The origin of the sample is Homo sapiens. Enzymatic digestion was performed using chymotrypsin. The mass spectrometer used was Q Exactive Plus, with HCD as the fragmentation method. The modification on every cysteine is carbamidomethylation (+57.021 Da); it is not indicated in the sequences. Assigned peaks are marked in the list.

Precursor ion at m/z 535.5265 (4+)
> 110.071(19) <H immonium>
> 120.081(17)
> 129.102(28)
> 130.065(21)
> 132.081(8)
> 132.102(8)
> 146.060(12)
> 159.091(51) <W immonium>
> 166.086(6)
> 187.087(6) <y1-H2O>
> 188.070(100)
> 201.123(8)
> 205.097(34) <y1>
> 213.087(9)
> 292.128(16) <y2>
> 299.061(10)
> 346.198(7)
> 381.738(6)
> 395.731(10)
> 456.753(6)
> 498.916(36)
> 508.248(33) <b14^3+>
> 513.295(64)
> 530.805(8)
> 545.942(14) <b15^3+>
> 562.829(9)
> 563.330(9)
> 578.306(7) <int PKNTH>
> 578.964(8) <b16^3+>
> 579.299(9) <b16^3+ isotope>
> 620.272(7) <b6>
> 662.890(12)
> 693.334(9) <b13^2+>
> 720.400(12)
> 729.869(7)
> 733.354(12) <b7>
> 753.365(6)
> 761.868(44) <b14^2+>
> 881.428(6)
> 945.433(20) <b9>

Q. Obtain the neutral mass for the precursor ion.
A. The value is 2138.077 Da, the product of (m/z − 1.00728) and 4.

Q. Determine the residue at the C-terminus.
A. Tryptophan, symbol W.

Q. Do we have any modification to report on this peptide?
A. Yes, this peptide carries oxidation on M6.

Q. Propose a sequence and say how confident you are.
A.
* DTAKGM[Oxidation]LPDPKNTHIVISW, probability 99%